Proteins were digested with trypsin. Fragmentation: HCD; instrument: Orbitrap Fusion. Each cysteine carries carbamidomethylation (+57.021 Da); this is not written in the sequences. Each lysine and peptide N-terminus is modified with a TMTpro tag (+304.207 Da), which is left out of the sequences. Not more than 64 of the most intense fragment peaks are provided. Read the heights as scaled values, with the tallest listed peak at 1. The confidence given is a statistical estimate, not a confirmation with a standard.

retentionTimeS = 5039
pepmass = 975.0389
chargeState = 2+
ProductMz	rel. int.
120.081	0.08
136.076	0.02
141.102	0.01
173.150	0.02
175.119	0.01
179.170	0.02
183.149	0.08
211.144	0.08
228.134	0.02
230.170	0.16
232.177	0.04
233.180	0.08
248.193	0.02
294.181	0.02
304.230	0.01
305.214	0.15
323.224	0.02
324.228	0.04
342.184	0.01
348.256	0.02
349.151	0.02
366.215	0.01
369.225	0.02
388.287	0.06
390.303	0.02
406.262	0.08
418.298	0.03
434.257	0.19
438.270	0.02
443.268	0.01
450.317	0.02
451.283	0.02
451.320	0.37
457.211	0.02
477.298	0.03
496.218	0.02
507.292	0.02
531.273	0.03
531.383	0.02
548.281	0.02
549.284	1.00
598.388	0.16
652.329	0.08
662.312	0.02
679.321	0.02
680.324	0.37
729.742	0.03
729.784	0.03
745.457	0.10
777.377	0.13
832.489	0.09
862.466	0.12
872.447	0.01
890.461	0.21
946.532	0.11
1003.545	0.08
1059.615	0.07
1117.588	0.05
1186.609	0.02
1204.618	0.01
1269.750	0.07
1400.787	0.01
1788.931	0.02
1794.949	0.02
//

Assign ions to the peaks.
mz,ion
451.320,y1
598.388,y2
745.457,y3
832.489,y4
946.532,y5
1059.615,y6
1269.750,y8
1400.787,y9
434.257,b1
549.284,b2
680.324,b3
777.377,b4
890.461,b5
1003.545,b6
1117.588,b7
1204.618,b8
531.273,b2-H2O
662.312,b3-H2O
872.447,b5-H2O
1186.609,b8-H2O
406.262,a1
652.329,a3
862.466,a5
183.149,internal PI-CO
211.144,internal PI
228.134,internal IN
324.228,internal PII
342.184,internal MPI
349.151,internal NSF
438.270,internal PIIN
457.211,internal DMPI
496.218,internal NSFF
120.081,imm F
305.214,whole tag

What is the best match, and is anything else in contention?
{"EDMPIINSFFK": "secure"}

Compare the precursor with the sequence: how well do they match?
The m/z should be 975.0385 in theory, so the error is +0.4 ppm.

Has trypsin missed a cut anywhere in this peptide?
No, none.